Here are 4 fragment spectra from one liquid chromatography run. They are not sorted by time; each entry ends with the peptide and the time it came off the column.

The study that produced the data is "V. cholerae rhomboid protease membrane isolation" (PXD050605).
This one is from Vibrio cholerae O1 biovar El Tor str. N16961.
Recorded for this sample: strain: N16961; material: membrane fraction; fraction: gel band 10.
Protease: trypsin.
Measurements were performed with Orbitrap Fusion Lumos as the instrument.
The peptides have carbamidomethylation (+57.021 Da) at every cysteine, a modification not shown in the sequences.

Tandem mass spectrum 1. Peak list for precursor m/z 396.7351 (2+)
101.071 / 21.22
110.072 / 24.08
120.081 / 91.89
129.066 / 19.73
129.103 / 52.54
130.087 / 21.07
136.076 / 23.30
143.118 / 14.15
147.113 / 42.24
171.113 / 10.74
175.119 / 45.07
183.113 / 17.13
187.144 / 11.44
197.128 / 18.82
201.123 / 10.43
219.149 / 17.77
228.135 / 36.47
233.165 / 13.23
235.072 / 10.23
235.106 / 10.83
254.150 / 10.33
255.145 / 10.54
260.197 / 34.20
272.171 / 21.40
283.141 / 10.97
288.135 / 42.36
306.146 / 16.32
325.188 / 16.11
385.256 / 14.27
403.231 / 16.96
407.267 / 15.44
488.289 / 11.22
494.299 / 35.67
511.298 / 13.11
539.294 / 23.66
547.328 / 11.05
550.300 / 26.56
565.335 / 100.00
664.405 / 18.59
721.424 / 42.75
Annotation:
147.113,y1 +K
260.197,y2 +I
407.267,y3 +F
494.299,y4 +S
565.335,y5 +A
664.405,y6 +V
721.424,y7 +G
129.066,b2 +AG
228.135,b3 +V
129.103,y1-H2O
130.087,y1-NH3
547.328,y5-H2O
101.071,a2
143.118,internal-VA-CO
171.113,internal-VA
288.135,internal-ASF-H2O
306.146,internal-ASF
120.081,imm. F
Peptide matches:
1. AGVASFIK | 99%
RT: 18.4 min

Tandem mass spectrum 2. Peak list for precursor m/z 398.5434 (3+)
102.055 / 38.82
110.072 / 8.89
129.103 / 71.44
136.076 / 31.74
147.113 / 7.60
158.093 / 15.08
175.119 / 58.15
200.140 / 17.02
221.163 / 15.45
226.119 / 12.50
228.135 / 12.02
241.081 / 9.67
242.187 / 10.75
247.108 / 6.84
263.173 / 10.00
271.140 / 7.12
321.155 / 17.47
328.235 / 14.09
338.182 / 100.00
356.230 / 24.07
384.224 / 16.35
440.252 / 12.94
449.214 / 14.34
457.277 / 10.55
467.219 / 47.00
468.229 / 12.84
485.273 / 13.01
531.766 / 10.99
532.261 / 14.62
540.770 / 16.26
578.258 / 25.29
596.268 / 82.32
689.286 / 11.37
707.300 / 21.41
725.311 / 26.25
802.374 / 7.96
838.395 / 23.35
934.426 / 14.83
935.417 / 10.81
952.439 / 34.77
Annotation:
175.119,y1 +R
338.182,y2 +Y
596.268,y4 +EE
725.311,y5 +E
838.395,y6 +L
952.439,y7 +N
540.770,y8^2+ +K
242.187,b2 +IK
356.230,b3 +N
158.093,y1-NH3
321.155,y2-NH3
449.214,y3-H2O
578.258,y4-H2O
707.300,y5-H2O
934.426,y7-H2O
935.417,y7-NH3
531.766,y8-H2O^2+
532.261,y8-NH3^2+
328.235,a3
200.140,internal-NL-CO
228.135,internal-NL
485.273,internal-KNLE
102.055,imm. E
136.076,imm. Y
Peptide matches:
1. IKNLEEEYR | 99%
RT: 14.6 min

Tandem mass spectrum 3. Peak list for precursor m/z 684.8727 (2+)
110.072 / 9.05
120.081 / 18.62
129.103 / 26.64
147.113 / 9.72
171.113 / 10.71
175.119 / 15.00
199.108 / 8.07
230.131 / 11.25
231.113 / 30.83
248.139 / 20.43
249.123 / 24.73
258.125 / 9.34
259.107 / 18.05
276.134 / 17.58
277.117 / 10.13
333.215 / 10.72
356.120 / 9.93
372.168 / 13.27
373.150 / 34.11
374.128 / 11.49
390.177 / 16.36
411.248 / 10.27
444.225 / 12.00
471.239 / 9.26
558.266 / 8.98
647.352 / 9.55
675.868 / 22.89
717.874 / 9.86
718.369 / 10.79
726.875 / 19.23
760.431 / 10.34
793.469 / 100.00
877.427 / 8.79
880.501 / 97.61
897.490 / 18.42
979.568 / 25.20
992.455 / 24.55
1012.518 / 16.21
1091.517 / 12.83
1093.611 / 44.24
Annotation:
175.119,y1 +R
411.248,y3 +HV
793.469,y7
880.501,y8 +S
979.568,y9 +V
1093.611,y10 +N
276.134,b2 +QF
390.177,b3 +N
258.125,b2-H2O
259.107,b2-NH3
372.168,b3-H2O
373.150,b3-NH3
471.239,b4-H2O
558.266,b5-H2O
248.139,a2
675.868,precursor-H2O^2+
110.072,imm. H
120.081,imm. F
Peptide matches:
1. QFNVSPATIHVR | 99%
Looks chimeric with: EFVDDNDSISVK (2+), giving y1 147.113, b2 277.117, y3 333.215, y8 877.427, y9 992.455, y10 1091.517
RT: 18.2 min

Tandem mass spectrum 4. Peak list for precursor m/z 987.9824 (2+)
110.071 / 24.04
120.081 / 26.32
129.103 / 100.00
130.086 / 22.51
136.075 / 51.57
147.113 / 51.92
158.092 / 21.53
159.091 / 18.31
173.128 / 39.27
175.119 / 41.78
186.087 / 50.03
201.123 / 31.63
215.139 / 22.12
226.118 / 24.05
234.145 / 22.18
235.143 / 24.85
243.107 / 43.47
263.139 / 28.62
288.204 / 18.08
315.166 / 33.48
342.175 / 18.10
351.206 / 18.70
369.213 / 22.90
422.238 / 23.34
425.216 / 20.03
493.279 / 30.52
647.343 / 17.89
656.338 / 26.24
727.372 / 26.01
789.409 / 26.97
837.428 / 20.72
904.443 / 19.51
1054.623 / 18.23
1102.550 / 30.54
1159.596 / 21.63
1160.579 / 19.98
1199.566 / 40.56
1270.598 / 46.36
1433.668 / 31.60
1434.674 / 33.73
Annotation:
147.113,y1 +K
351.206,y3 +GF
422.238,y4 +A
493.279,y5 +A
656.338,y6 +Y
727.372,y7 +A
1199.566,y11
1270.598,y12 +A
1433.668,y13 +Y
201.123,b2 +SI
315.166,b3 +N
129.103,y1-H2O
130.086,y1-NH3
425.216,b5-H2O
173.128,a2
158.092,internal-NA-CO
186.087,internal-NA
235.143,internal-VY-CO
243.107,internal-NAG
263.139,internal-VY
342.175,internal-NAGV
120.081,imm. F
136.075,imm. Y
1434.674,y13 isotope
Peptide matches:
1. SINAGVYASQEQAYAAGFK | 99%
RT: 21.3 min